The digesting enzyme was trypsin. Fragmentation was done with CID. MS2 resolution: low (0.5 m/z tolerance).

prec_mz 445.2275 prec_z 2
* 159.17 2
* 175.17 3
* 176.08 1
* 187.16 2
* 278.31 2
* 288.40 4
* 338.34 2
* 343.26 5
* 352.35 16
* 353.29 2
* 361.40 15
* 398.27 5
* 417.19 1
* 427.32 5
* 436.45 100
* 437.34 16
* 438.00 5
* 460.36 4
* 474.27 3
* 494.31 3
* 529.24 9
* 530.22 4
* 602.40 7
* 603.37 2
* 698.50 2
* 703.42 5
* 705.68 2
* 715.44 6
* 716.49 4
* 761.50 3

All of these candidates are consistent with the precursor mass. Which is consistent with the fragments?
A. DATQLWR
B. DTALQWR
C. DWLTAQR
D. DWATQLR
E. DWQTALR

It's A: DATQLWR. Count the b and y ions that match: 10 for A, 6 for B, 2 for C, 5 for D and 5 for E.

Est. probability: 90%
What each peak is: 175.17 [y1+] | 361.40 [y2+] | 474.27 [y3+] | 602.40 [y4+] | 703.42 [y5+] | 352.35 [y5++] | 187.16 [b2+] | 529.24 [b5+] | 715.44 [b6+] | 398.27 [b4-H2O+] | 698.50 [b6-NH3+] | 436.45 [precursor-H2O++] | 530.22 [b5+ M+1] | 603.37 [y4+ M+1]